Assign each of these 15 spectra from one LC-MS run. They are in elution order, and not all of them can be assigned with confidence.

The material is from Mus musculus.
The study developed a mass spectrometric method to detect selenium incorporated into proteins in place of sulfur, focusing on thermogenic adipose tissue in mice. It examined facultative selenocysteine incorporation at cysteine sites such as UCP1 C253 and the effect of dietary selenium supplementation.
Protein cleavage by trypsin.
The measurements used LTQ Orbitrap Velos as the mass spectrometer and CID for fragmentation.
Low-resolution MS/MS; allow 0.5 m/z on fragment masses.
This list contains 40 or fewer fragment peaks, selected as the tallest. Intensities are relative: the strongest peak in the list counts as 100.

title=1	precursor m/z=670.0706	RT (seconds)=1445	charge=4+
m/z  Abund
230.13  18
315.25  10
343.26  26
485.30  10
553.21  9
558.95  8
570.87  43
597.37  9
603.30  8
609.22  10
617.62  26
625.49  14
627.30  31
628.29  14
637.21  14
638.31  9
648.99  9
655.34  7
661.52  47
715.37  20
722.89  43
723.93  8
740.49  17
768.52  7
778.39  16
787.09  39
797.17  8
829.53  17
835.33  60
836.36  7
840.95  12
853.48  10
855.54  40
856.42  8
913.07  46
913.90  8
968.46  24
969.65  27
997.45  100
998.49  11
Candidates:
1. (tmt)-GPENLLDHQMNTERGESSYDR: 0.90
Calculated mass: 2676.2401 Da
Mass error: +4.9 ppm
Source protein: Melanoma inhibitory activity protein 2 (Mia2, Q91ZV0)
Protein's organism: Mus musculus
Order taken from the database: G1-L5, M10-E16, S17-D20
Annotated peaks: 835.33 is b20³⁺; 913.07 is y15²⁺; 722.89 is y12²⁺; 570.87 is y14³⁺; 855.54 is y14²⁺; 787.09 is y13²⁺; 627.30 is y5; 969.65 is y16²⁺ or y8; 617.62 is b9²⁺; 968.46 is b7; 740.49 is b5; 628.29 is y5 isotope; 485.30 is a3 or y8²⁺; 853.48 is b6; 553.21 is b8²⁺

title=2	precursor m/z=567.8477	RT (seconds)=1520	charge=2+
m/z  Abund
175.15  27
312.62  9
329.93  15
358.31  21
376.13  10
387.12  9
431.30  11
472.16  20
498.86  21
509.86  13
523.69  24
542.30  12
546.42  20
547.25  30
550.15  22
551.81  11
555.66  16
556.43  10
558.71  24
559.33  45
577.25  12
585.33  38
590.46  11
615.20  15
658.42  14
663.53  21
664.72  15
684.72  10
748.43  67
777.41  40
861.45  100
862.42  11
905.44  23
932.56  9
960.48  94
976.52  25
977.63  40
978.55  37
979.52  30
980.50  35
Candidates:
1. (tmt)-QNLYLVR: 0.99
Calculated mass: 1133.6760 Da
Mass error: +4.3 ppm
Source protein: Dimethyladenosine transferase 2, mitochondrial (Tfb2m, Q3TL26)
Protein's organism: Mus musculus
Order taken from the database: none
Annotated peaks: 861.45 is b5; 960.48 is b6; 748.43 is b4; 777.41 is y6; 585.33 is b3; 175.15 is y1; 558.71 is parent-H2O²⁺; 550.15 is y4; 663.53 is y5; 358.31 is b1; 472.16 is b2; 862.42 is b5 isotope; 387.12 is y3; 932.56 is a6

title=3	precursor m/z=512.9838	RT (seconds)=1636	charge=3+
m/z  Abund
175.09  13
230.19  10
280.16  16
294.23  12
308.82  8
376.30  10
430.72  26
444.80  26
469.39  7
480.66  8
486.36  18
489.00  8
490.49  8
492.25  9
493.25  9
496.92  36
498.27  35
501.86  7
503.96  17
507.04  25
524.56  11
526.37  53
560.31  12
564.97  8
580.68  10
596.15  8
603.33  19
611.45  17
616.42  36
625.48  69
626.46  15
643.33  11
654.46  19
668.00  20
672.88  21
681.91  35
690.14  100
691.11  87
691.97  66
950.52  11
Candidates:
1. (tmt)-K(tmt)GPFYPTLR: 0.99
Calculated mass: 1535.9230 Da
Mass error: +4.3 ppm
Source protein: Malignant T-cell-amplified sequence 2 (Mcts2, Q9CQ21)
Protein's organism: Mus musculus
Order taken from the database: G2-F4, P6-T7
Annotated peaks: 625.48 is b7²⁺; 526.37 is b5²⁺; 616.42 is a2; 681.91 is b8²⁺; 444.80 is b4²⁺; 507.04 is parent-H2O³⁺; 672.88 is b8-H2O²⁺; 486.36 is y4; 175.09 is y1; 294.23 is b1²⁺; 950.52 is y8; 469.39 is y4-NH3

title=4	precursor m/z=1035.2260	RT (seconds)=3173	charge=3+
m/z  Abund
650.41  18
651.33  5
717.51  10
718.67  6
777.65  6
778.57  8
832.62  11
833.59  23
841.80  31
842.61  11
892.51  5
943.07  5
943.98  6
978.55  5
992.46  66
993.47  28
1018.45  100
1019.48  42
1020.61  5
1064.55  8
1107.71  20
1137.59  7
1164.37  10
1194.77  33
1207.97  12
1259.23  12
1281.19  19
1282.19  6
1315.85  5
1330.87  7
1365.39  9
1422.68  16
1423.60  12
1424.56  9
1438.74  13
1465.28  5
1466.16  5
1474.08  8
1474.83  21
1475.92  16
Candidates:
1. (tmt)-SQVFSISGGQSDQGYGSK(tmt)DELVK(tmt): 0.90
Calculated mass: 3102.6442 Da
Mass error: +3.9 ppm
Source protein: DENN domain-containing protein 4C (Dennd4c, A6H8H2)
Protein's organism: Mus musculus
Order taken from the database: S1-S5, I6-S7, G8-D12, G14-K18, E20-K23
Annotated peaks: 841.80 is y11²⁺; 1422.68 is b12; 1423.60 is b12 isotope; 832.62 is y5; 717.51 is y4; 778.57 is b5; 718.67 is y4 isotope; 777.65 is y10²⁺; 978.55 is b7

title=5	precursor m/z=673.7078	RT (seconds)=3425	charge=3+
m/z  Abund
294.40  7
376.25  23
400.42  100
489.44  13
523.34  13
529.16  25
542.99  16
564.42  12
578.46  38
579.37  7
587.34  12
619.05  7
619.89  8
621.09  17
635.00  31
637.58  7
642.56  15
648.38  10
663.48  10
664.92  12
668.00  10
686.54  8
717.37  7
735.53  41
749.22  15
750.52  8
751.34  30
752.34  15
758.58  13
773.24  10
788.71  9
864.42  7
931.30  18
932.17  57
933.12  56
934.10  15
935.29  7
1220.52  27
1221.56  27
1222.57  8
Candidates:
1. (tmt)-K(tmt)PDGC(nem)AIC(nem)FK(tmt): 0.99
Calculated mass: 2018.0938 Da
Mass error: +3.9 ppm
Source protein: Protein angel homolog 2 (Angel2, Q8K1C0)
Protein's organism: Mus musculus
Order taken from the database: P2-D3, G4-C5
Annotated peaks: 400.42 is b3²⁺; 578.46 is b6²⁺; 635.00 is b7²⁺; 751.34 is y3; 1220.52 is y7; 376.25 is y1; 542.99 is b5²⁺; 749.22 is b8²⁺; 752.34 is y3 isotope; 523.34 is y2; 587.34 is b1; 294.40 is b1²⁺; 864.42 is y4

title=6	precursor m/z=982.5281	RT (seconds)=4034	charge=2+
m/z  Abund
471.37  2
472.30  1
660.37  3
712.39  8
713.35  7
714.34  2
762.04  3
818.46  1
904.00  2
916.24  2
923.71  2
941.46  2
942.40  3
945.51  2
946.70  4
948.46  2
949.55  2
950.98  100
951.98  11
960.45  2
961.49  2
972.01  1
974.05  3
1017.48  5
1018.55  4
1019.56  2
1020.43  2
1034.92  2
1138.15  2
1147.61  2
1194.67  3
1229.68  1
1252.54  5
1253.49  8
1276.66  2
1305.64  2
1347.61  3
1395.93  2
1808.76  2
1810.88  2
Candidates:
1. (tmt)-QLM(ox)AEEGPWGLMK(tmt): 0.90
Calculated mass: 1963.0313 Da
Mass error: +5.3 ppm
Source protein: Solute carrier family 25 member 44 (Slc25a44, Q8BGF9)
Protein's organism: Mus musculus
Order taken from the database: Q1-E6, G7-K13
Annotated peaks: 1017.48 is y7; 660.37 is y4-NH3; 942.40 is y6-H2O

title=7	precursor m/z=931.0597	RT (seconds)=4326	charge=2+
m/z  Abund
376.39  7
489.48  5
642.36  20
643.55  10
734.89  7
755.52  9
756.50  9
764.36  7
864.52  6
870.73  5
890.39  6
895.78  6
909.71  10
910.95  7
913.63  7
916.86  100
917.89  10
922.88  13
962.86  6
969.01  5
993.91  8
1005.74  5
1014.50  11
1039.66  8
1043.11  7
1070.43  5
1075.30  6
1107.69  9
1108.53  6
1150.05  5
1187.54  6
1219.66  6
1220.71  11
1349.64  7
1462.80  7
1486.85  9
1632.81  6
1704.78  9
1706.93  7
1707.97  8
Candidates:
1. (tmt)-GILEINETSSVLK(tmt): 0.90
Calculated mass: 1860.0974 Da
Mass error: +4.0 ppm
Source protein: Myeloid cell nuclear differentiation antigen-like protein (Mndal, D0QMC3)
Protein's organism: Mus musculus
Order taken from the database: G1-E4, N6-V11
Annotated peaks: 642.36 is b4; 922.88 is parent-NH3²⁺; 643.55 is b4 isotope; 755.52 is b5; 376.39 is y1; 1219.66 is y9; 489.48 is y2

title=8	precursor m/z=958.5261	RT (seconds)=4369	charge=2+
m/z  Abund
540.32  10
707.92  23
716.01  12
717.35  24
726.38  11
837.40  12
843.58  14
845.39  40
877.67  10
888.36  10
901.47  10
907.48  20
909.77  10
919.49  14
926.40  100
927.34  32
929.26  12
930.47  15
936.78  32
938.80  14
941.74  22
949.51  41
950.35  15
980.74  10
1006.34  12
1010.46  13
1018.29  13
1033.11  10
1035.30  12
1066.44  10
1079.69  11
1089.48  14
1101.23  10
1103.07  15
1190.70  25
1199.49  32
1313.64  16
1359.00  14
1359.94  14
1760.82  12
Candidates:
1. (tmt)-YFWTGLSDVQNK(tmt): 0.90
Calculated mass: 1915.0245 Da
Mass error: +6.8 ppm
Source protein: Macrophage mannose receptor 1 (Mrc1, Q61830)
Protein's organism: Mus musculus
Order taken from the database: Y1-F2, G5-L6, S7-D8, V9-K12
Annotated peaks: 949.51 is parent-H2O²⁺; 1199.49 is b8; 1190.70 is y9; 717.35 is y4; 919.49 is y6; 1089.48 is y8; 726.38 is b3; 540.32 is b2; 901.47 is y6-H2O; 1066.44 is b7-H2O

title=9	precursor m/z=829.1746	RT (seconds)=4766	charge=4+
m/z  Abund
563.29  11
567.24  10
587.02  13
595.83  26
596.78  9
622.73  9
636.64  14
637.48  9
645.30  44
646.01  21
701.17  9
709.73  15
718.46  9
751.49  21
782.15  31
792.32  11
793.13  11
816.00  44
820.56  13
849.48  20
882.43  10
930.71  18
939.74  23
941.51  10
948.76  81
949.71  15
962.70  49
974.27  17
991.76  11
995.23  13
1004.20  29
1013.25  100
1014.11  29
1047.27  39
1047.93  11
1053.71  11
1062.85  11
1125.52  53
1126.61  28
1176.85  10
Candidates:
1. (tmt)-DTSSNDINGGVEPTPSTVSTPSPSADLLGLR: 0.60
Annotated peaks: 1013.25 is y20²⁺; 948.76 is y19²⁺; 1125.52 is y11; 962.70 is b7; 1126.61 is y11 isotope; 849.48 is b6 or y17²⁺; 1062.85 is y21²⁺; 941.51 is y9; 1176.85 is y24²⁺

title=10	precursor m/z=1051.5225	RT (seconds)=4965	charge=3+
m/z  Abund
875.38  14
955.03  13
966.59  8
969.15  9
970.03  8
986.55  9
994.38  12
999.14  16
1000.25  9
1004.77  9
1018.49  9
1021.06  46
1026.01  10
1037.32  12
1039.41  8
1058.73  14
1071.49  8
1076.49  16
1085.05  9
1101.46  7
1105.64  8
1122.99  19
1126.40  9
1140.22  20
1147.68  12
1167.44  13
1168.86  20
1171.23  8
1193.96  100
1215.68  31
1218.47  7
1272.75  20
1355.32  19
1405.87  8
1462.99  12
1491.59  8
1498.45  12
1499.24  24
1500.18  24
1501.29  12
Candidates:
1. (tmt)-NTGSC(nem)QEAAAEVLK(tmt)EYGAGVC(nem)STR: 0.60
Annotated peaks: 1272.75 is b20-H2O²⁺; 1168.86 is y19²⁺; 875.38 is y8; 1167.44 is y10; 969.15 is y15²⁺; 1004.77 is y16²⁺

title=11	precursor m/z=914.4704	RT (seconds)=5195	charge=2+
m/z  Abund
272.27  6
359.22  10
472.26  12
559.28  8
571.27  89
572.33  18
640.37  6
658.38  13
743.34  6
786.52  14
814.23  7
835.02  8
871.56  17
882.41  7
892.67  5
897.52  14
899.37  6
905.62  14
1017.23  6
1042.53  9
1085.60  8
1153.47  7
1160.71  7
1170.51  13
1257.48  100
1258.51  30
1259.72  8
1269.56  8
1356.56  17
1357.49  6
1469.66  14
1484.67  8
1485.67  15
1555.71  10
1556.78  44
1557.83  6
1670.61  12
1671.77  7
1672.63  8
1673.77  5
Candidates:
1. (tmt)-ELSVQC(nem)AGDWLPR: 0.99
Calculated mass: 1826.9188 Da
Mass error: +4.1 ppm
Source protein: Alpha-1,3/1,6-mannosyltransferase ALG2 (Alg2, Q9DBE8)
Protein's organism: Mus musculus
Order taken from the database: C6-A7, G8-D9, W10-L11, P12-R13
Annotated peaks: 1257.48 is b9; 571.27 is y4; 1556.78 is b11; 1258.51 is b9 isotope; 572.33 is y4 isotope; 1356.56 is y11; 786.52 is b5; 905.62 is parent-H2O²⁺; 1469.66 is y12; 658.38 is b4; 1170.51 is y9; 472.26 is b2; 359.22 is b1; 1042.53 is y8; 1269.56 is y10; 1085.60 is b7; 559.28 is b3; 1153.47 is y9-NH3; 743.34 is y6; 272.27 is y2; 1557.83 is b11 isotope; 640.37 is b4-H2O; 1357.49 is y11 isotope

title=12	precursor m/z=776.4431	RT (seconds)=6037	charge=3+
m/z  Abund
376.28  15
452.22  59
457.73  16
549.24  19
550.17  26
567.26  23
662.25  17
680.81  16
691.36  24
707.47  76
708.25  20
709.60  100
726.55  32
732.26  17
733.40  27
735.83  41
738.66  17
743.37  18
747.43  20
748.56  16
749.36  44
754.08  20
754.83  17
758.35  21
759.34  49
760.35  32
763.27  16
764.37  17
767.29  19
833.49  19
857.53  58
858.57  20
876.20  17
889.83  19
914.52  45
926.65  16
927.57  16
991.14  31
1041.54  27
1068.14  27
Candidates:
1. (tmt)-ASALATIGPPTELITSEVTAR: 0.90
Calculated mass: 2326.2947 Da
Mass error: +5.5 ppm
Source protein: Collagen alpha-1(XIV) chain (Col14a1, Q80X19)
Protein's organism: Mus musculus
Order taken from the database: A1-I7, P9-L13, S16-V18, A20-R21
Annotated peaks: 707.47 is y13²⁺; 857.53 is b7; 914.52 is b8; 735.83 is y14²⁺; 726.55 is b13²⁺; 991.14 is b18²⁺; 1068.14 is b20-H2O²⁺; 1041.54 is b19²⁺; 858.57 is b7 isotope; 833.49 is b15²⁺; 662.25 is y6; 763.27 is y7

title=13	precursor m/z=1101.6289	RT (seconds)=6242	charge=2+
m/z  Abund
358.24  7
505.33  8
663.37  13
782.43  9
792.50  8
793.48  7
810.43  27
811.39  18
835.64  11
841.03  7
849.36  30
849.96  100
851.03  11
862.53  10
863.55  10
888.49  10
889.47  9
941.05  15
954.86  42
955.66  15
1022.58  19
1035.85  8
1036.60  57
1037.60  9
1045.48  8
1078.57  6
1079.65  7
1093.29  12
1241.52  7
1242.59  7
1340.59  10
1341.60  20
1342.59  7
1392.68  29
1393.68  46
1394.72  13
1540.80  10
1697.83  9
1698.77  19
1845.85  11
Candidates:
1. (tmt)-QFGTFPGNYVK(tmt)PLYL: 0.98
Calculated mass: 2201.2291 Da
Mass error: +6.4 ppm
Source protein: Sorbin and SH3 domain-containing protein 1 (Sorbs1, Q62417)
Protein's organism: Mus musculus
Order taken from the database: F2-T4, P6-N8, K11-L13, Y14-L15
Annotated peaks: 954.86 is b13²⁺; 849.36 is y13²⁺ or b11²⁺; 1392.68 is y10; 810.43 is b5; 811.39 is b5 isotope; 663.37 is b4; 862.53 is y5; 1340.59 is b10; 782.43 is a5; 1697.83 is y13 or b11; 792.50 is b5-H2O; 1241.52 is b9; 358.24 is b1; 1078.57 is b8

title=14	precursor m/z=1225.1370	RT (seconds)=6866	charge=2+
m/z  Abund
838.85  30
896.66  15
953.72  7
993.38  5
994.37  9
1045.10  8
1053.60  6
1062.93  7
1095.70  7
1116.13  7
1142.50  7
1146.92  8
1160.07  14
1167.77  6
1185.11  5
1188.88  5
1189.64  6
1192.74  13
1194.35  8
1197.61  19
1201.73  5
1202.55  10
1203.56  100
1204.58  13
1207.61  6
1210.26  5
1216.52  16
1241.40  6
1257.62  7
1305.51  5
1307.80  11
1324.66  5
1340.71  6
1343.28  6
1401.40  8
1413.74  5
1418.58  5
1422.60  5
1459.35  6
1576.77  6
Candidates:
1. (tmt)-EVGC(nem)HFDDFVTNLIEK(tmt): 0.60
Annotated peaks: 1192.74 is y8; 1307.80 is y9; 1142.50 is b7; 1257.62 is b8; 1576.77 is a11

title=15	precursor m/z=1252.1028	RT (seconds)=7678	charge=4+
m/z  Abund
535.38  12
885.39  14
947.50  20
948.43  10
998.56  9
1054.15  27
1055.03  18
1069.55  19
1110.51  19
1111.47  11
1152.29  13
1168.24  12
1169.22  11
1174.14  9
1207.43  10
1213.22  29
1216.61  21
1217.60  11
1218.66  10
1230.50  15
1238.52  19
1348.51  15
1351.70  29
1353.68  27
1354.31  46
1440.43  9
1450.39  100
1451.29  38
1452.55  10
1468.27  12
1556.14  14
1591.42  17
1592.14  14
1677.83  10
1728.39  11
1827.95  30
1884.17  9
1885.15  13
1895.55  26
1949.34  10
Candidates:
1. (tmt)-ENGLNAGLAFPTGC(nem)SLNNC(nem)AAHYTPNAGDTTVLQYDDIC(nem)K(tmt): 0.90
Calculated mass: 5004.3410 Da
Mass error: +8.2 ppm
Source protein: Methionine aminopeptidase 2 (Metap2, O08663)
Protein's organism: Mus musculus
Order taken from the database: E1-G7, P11-T24, P25-N26, G28-V32, D36-K40
Annotated peaks: 1450.39 is b24²⁺; 1827.95 is b32²⁺; 1351.70 is y8; 1054.15 is y16²⁺; 1895.55 is y30²⁺; 1216.61 is b10; 947.50 is y5; 1110.51 is y6; 1069.55 is b9; 1238.52 is y7; 1591.42 is b27²⁺; 1556.14 is b26²⁺; 885.39 is b7; 535.38 is b9²⁺; 1111.47 is y6 isotope; 1217.60 is b10 isotope; 948.43 is y5 isotope; 1884.17 is b33²⁺; 998.56 is b8